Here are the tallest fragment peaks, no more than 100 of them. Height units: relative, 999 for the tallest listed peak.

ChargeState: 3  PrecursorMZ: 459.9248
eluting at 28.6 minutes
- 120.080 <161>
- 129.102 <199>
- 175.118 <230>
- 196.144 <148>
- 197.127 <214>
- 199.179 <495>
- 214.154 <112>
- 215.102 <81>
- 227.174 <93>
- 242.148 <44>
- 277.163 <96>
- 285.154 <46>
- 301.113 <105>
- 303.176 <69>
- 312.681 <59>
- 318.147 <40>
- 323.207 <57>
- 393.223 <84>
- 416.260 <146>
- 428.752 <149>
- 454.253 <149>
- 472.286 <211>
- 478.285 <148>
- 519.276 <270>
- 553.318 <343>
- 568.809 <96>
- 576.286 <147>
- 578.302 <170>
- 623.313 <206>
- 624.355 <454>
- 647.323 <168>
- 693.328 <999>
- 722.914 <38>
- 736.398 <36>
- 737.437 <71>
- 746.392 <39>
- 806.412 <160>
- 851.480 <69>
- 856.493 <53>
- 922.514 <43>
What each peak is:
175.118	y1
303.176	y2
416.260	y3
553.318	y4
277.163	y4^2
624.355	y5
312.681	y5^2
737.437	y6
851.480	y7
922.514	y8
519.276	y9^2
568.809	y10^2
242.148	b2
323.207	b3-H2O
623.313	b6-H2O
736.398	b7-H2O
214.154	a2
301.113	internal DAN
Best hit: QIVDANIAHLQR
Match confidence: 99%
Not ruled out: n/a
PTMs: none
Precursor neutral mass: 1376.753 Da
Residues whose order the peaks leave open: Q1-I2
Looks chimeric with: LIDNAAFR [z=2] - b2 227.174, y3 393.223, y5 578.302, y6 693.328, y7 806.412

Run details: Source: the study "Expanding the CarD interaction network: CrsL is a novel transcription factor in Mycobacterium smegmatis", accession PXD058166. Organism(s): Mycolicibacterium smegmatis. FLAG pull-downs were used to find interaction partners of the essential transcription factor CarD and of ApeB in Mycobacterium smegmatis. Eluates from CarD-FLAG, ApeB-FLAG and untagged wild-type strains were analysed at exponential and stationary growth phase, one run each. Recorded for this sample: material: cells; genotype: ApeB-FLAG; treatment: anhydrotetracycline induction; dose: 10 ng/mL anhydrotetracycline; time: stationary phase (24 h); medium: Middlebrook 7H9 with 0.2% glycerol and 0.05% Tween 80; extract: anti-FLAG immunoprecipitation eluate. Proteolytic enzyme: trypsin. Setup: Orbitrap Fusion Lumos, HCD.